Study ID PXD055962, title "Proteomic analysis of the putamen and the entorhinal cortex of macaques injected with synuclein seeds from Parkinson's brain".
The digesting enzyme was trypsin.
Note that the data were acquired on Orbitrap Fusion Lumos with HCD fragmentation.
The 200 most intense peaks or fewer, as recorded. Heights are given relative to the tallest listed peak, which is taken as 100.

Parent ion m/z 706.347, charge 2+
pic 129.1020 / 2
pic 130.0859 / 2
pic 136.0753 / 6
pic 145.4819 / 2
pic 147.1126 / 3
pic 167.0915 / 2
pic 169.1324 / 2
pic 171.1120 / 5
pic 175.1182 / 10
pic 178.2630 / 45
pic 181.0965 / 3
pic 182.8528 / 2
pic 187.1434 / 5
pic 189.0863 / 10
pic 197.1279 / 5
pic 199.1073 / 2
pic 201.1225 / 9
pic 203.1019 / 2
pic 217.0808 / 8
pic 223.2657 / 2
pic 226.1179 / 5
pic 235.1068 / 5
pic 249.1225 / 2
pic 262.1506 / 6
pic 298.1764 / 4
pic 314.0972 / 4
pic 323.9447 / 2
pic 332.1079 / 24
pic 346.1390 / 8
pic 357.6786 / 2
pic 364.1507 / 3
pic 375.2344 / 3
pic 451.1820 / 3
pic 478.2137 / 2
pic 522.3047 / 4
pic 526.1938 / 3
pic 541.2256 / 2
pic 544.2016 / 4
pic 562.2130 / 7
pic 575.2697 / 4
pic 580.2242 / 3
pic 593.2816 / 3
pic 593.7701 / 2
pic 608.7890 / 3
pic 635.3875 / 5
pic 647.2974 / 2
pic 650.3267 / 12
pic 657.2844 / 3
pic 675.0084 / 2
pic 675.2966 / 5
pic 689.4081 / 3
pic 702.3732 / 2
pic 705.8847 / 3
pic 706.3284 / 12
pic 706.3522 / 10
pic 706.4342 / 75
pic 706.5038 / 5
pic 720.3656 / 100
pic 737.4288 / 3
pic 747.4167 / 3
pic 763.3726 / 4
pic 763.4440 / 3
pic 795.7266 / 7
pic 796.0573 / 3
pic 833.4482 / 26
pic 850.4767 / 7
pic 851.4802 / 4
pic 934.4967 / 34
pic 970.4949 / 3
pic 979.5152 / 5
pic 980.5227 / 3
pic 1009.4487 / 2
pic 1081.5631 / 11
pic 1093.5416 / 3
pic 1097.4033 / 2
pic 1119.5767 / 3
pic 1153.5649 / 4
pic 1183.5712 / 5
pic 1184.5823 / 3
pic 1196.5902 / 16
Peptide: DLGM(+15.99)ESQIFISR
Reliability: confident
Share of listed intensity explained: 17% | From protein: Rab GDP dissociation inhibitor (GDI2, A0A2I3MLM6) | Protein positions: 391-402 | Order taken from the database: D1-L2, G3-M4
Interpreted peaks: 175.1182 (y1), 262.1506 (y2), 375.2344 (y3), 522.3047 (y4), 635.3875 (y5), 763.4440 (y6), 850.4767 (y7), 979.5152 (y8), 1183.5712 (y10), 562.2130 (b5), 833.4482 (y7-NH3), 1119.5767 (y10-CH4SO), 544.2016 (b5-H2O), 201.1225 (a2), 851.4802 (y7 13C), 980.5227 (y8 13C), 1184.5823 (y10 13C)
Apparently also in the isolation window: SEDFTLPAYVDR, 2+, precursor 706.84. Ions: 217.0808 (b2), 332.1079 (b3), 580.2242 (b5), 720.3656 (y6), 934.4967 (y8), 1081.5631 (y9), 1196.5902 (y10)